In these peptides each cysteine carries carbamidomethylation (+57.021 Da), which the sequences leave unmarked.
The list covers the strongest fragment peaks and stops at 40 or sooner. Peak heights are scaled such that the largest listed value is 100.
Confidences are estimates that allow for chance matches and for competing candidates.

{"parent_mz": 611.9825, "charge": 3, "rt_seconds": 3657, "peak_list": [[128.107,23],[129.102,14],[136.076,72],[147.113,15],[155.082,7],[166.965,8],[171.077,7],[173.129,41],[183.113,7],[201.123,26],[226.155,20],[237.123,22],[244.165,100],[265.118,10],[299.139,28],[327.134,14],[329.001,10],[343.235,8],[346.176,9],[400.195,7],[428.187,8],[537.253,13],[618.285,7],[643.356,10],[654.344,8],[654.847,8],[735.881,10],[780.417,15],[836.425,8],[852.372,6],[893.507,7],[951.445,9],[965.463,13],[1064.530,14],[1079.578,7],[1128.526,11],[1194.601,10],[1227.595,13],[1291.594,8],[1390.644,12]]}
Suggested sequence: VTYYLDWIHHYVPK, high, 99%
Modified residues: none | Chemical formula: C91H124N20O21 | Precursor mass error: +0.4 ppm | Intensity explained: 74% | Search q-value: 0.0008 | Residues whose order the peaks leave open: V1-T2, H10-Y11
Peaks accounted for:
m/z 244.17: y2
m/z 136.08: immonium Y
m/z 173.13: a2
m/z 299.14: internal-YY-CO
m/z 201.12: b2
m/z 237.12: internal-TY-CO
m/z 226.16: y2-H2O
m/z 780.42: y6
m/z 147.11: y1
m/z 327.13: internal-YY
m/z 129.10: y1-H2O
m/z 537.25: internal-HHYV
m/z 265.12: internal-TY
m/z 1194.60: y9
m/z 735.88: y11++
m/z 643.36: y5
m/z 346.18: b3-H2O
m/z 654.85: y10++ M+1
m/z 654.34: y10++
m/z 343.24: y3
m/z 183.11: b2-H2O
m/z 400.20: internal-HYV
m/z 893.51: y7
m/z 1079.58: y8

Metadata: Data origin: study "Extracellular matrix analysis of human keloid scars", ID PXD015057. Source species: Homo sapiens. Experimental condition: material: dermis (de-epithelialized skin); extract: 4 M guanidine hydrochloride (integral ECM fraction). Proteins were cut into peptides with trypsin. MS/MS acquired on Q Exactive.